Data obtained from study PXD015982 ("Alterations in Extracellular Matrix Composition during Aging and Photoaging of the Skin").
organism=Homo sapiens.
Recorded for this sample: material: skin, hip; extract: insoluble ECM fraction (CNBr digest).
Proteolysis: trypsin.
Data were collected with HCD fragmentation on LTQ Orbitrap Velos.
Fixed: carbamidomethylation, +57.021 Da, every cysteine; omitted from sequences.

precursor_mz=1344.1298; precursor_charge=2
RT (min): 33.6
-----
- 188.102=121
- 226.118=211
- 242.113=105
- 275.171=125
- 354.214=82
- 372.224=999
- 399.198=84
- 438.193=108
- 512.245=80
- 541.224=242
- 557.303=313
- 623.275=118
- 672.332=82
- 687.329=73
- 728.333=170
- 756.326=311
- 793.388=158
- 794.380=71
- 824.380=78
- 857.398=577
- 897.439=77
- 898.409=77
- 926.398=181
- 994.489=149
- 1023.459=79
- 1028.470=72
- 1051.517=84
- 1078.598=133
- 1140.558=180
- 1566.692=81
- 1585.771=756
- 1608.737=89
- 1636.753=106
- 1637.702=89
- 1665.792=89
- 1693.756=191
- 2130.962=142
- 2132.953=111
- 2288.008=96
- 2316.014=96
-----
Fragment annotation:
mz,ion
275.171,y3+
372.224,y4+
557.303,y6+
672.332,y7+
897.439,y10+
994.489,y11+
1051.517,y12+
242.113,b3+
756.326,b8+
926.398,b10+
1023.459,b11+
1693.756,b19+
2130.962,b24+
2316.014,b26+
354.214,y4-H2O+
728.333,a8+
898.409,a10+
2288.008,a26+
226.118,int QP
438.193,int P(+15.99)GPP(+15.99)G
ID: GAP(+15.99)GDRGEP(+15.99)GPP(+15.99)GPAGFAGPPGADGQPGAK - 35%
Observed mass: 2686.245 Da